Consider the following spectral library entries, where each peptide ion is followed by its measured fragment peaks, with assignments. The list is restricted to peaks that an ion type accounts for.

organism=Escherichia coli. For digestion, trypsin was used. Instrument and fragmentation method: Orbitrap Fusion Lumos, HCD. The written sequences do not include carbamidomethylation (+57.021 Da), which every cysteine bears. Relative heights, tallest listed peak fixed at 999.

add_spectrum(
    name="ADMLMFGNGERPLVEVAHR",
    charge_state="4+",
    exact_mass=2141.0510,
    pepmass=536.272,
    peak_list=[(159.077,111,"a2"),(175.119,133,"y1"),(187.072,194,"b2"),(300.102,88,"b3-H2O"),(318.113,306,"b3"),(383.216,83,"y3"),(403.202,71,"a4"),(431.197,127,"b4"),(478.594,131,"y13(3+)"),(482.285,102,"y4"),(489.755,113,"y17(4+)"),(490.006,114,"y17(4+) iso1"),(527.617,625,"y14(3+)"),(531.770,100,"prec-H2O(4+)"),(562.238,122,"b5"),(571.297,999,"y15(3+)"),(608.992,496,"y16(3+)"),(631.854,151,"y11(2+)"),(652.672,474,"y17(3+)"),(688.875,176,"y12(2+)"),(708.874,95,"y13-NH3(2+)"),(717.387,894,"y13(2+)"),(790.921,770,"y14(2+)"),(856.441,314,"y15(2+)"),(912.983,79,"y16(2+)")]
)
Probability correct: 99%

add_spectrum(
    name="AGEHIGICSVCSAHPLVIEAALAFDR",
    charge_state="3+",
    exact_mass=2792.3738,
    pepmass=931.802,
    peak_list=[(175.119,99,"y1"),(183.150,36,"int(PL-CO)"),(211.145,47,"int(PL)"),(223.156,18,"int(HI-CO)"),(249.099,22,"int(EH-H2O)"),(251.151,29,"int(HI)"),(267.109,28,"int(EH)"),(310.213,42,"int(PLV)"),(367.173,152,"a4"),(377.158,23,"b4-H2O"),(395.168,374,"b4"),(437.216,30,"y3"),(480.258,240,"a5"),(508.253,376,"b5"),(552.341,21,"int(PLVIE)"),(565.275,93,"b6"),(621.336,32,"y5"),(650.364,55,"a7"),(657.876,82,"y12(2+)"),(678.358,112,"b7"),(692.375,51,"y6"),(717.400,49,"y13-H2O(2+)"),(726.407,69,"y13(2+)"),(740.330,277,"b14(2+)"),(763.413,101,"y7"),(788.855,60,"b15(2+)"),(838.390,35,"b8"),(845.397,61,"b16(2+)"),(846.100,124,"y23(3+)"),(885.454,39,"y16(2+)"),(892.454,147,"y8"),(894.933,78,"b17(2+)"),(908.123,48,"y25(3+)"),(925.422,38,"b9"),(925.799,97,"prec-H2O(3+)"),(951.474,48,"b18(2+)"),(978.506,52,"y18(2+)"),(1005.538,250,"y9"),(1006.481,41,"b10-H2O"),(1015.997,42,"b19(2+)"),(1024.490,38,"b10"),(1051.516,43,"b20(2+)"),(1058.521,257,"y19(2+)"),(1104.607,194,"y10"),(1115.063,41,"y20(2+)"),(1115.564,87,"y20(2+) iso1"),(1134.570,18,"b22-H2O(2+)"),(1143.575,697,"b22(2+)"),(1184.525,22,"b11"),(1200.116,183,"y22(2+)"),(1217.692,70,"y11"),(1253.540,21,"b12-H2O"),(1268.654,23,"y23(2+)"),(1271.550,34,"b12"),(1310.135,22,"b25(2+)"),(1310.641,39,"b25(2+) iso1"),(1314.597,19,"a13"),(1314.744,999,"y12"),(1324.579,67,"b13-H2O"),(1342.590,196,"b13"),(1451.655,23,"a14"),(1451.804,107,"y13"),(1479.650,102,"b14"),(1522.842,28,"y14"),(1609.873,40,"y15"),(1769.902,32,"y16")]
)
Probability correct: 99%

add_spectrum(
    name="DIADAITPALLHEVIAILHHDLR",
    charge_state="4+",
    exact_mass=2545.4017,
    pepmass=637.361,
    peak_list=[(187.072,54,"int(AD)"),(201.124,988,"a2"),(229.119,447,"b2"),(258.109,90,"int(ADA)"),(288.204,243,"y2"),(300.157,154,"b3"),(415.183,96,"b4"),(486.221,145,"b5"),(616.362,210,"y16(3+)"),(616.697,337,"y16(3+) iso1"),(650.045,463,"y17(3+)"),(677.351,125,"y5"),(687.741,157,"y18(3+)"),(688.075,277,"y18(3+) iso1"),(711.419,159,"y19(3+)"),(726.910,121,"y12(2+)"),(749.763,172,"y20(3+)"),(750.096,412,"y20(3+) iso1"),(773.441,999,"y21(3+)"),(790.433,64,"y6"),(924.040,715,"y16(2+)"),(974.564,398,"y8"),(1066.627,62,"y19(2+)")]
)
Probability correct: 99%

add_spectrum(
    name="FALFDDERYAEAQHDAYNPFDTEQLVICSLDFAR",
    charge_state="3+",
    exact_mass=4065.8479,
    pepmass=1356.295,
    peak_list=[(175.120,76,"y1"),(191.118,42,"a2"),(219.113,101,"b2"),(246.157,44,"y2"),(253.094,52,"int(HD)"),(332.198,44,"b3"),(393.226,335,"y3"),(508.253,82,"y4"),(708.370,122,"y6"),(709.322,57,"b6"),(847.387,73,"b14(2+)"),(847.889,105,"b14(2+) iso1"),(868.402,355,"y7"),(904.901,398,"b15(2+)"),(905.402,517,"b15(2+) iso1"),(940.420,265,"b16(2+)"),(940.921,425,"b16(2+) iso1"),(955.973,61,"y16(2+)"),(956.475,115,"y16(2+) iso1"),(981.486,474,"y8"),(1021.952,269,"b17(2+)"),(1022.453,418,"b17(2+) iso1"),(1070.466,102,"b18-NH3(2+)"),(1078.973,578,"b18(2+)"),(1079.475,999,"b18(2+) iso1"),(1080.555,337,"y9"),(1193.639,209,"y10"),(1201.034,44,"b20(2+)"),(1228.568,89,"b10"),(1256.087,66,"y21(2+)"),(1256.591,161,"y21(2+) iso1"),(1258.548,247,"b21(2+)"),(1259.050,651,"b21(2+) iso1"),(1300.568,45,"b22-NH3(2+)"),(1321.699,183,"y11"),(1350.626,233,"prec-NH3(3+)"),(1350.958,710,"prec-NH3(3+) iso1"),(1365.088,42,"b23-NH3(2+)"),(1373.592,58,"b23(2+)"),(1374.094,159,"b23(2+) iso1"),(1428.647,135,"b12"),(1437.622,69,"b24(2+)"),(1438.125,209,"b24(2+) iso1"),(1450.742,108,"y12"),(1494.167,84,"b25(2+)"),(1494.666,218,"b25(2+) iso1"),(1543.700,99,"b26(2+)"),(1544.201,290,"b26(2+) iso1"),(1551.789,294,"y13"),(1552.792,333,"y13 iso1"),(1556.707,257,"b13"),(1600.242,53,"b27(2+)"),(1600.744,187,"b27(2+) iso1"),(1666.815,136,"y14"),(1693.763,58,"b14"),(1808.792,50,"b15"),(1910.938,288,"y16"),(1911.940,431,"y16 iso1")]
)
Probability correct: 99%

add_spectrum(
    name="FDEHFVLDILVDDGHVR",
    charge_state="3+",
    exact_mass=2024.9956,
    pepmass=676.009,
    peak_list=[(175.119,66,"y1"),(185.165,125,"int(VL-CO)"),(201.124,50,"int(LD-CO)"),(213.160,96,"int(VL)"),(229.119,31,"int(LD)"),(234.638,37,"y4(2+)"),(263.103,42,"b2"),(267.109,22,"int(EH)"),(274.188,50,"y2"),(292.152,68,"y5(2+)"),(328.188,62,"int(VLD)"),(349.666,62,"y6(2+)"),(399.200,184,"y7(2+)"),(411.247,23,"y3"),(455.742,149,"y8(2+)"),(468.269,196,"y4"),(501.212,28,"a4"),(502.231,181,"b8(2+)"),(512.285,71,"y9(2+)"),(529.205,63,"b4"),(545.627,38,"y14(3+)"),(558.773,165,"b9(2+)"),(569.799,23,"y10(2+)"),(583.297,277,"y5"),(588.642,123,"y15(3+)"),(615.316,114,"b10(2+)"),(626.340,30,"y11(2+)"),(664.852,22,"b11(2+)"),(665.352,35,"b11(2+) iso1"),(670.005,108,"prec-H2O(3+)"),(698.324,999,"y6"),(749.409,45,"y13(2+)"),(749.911,64,"y13(2+) iso1"),(775.344,117,"b6"),(797.393,986,"y7"),(817.940,33,"y14(2+)"),(876.916,39,"b15(2+)"),(888.428,89,"b7"),(910.477,325,"y8"),(939.972,24,"y16(2+)"),(985.444,25,"b8-H2O"),(1003.455,736,"b8"),(1023.564,45,"y9"),(1088.543,46,"a9"),(1116.539,724,"b9"),(1138.591,119,"y10"),(1229.624,230,"b10")]
)
Probability correct: 99%

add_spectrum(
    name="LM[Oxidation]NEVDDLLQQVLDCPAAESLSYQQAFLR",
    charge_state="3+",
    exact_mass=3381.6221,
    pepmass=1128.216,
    peak_list=[(175.120,94,"y1"),(288.204,214,"y2"),(369.179,122,"int(PAAE)"),(435.272,340,"y3"),(506.310,219,"y4"),(762.429,283,"y6"),(790.909,159,"y14(2+)"),(791.413,260,"y14(2+) iso1"),(870.926,231,"y15(2+)"),(925.497,210,"y7"),(984.979,152,"y17(2+)"),(1012.525,999,"y8"),(1034.516,215,"y18(2+)"),(1059.506,387,"b9"),(1122.537,177,"prec-NH3(3+)"),(1125.610,185,"y9"),(1187.561,256,"b10"),(1212.642,382,"y10"),(1315.619,177,"b11"),(1341.684,353,"y11"),(1412.726,264,"y12"),(1414.697,434,"b12"),(1527.776,265,"b13"),(1580.811,576,"y14"),(1642.800,220,"b14"),(1802.840,176,"b15")]
)
Probability correct: 99%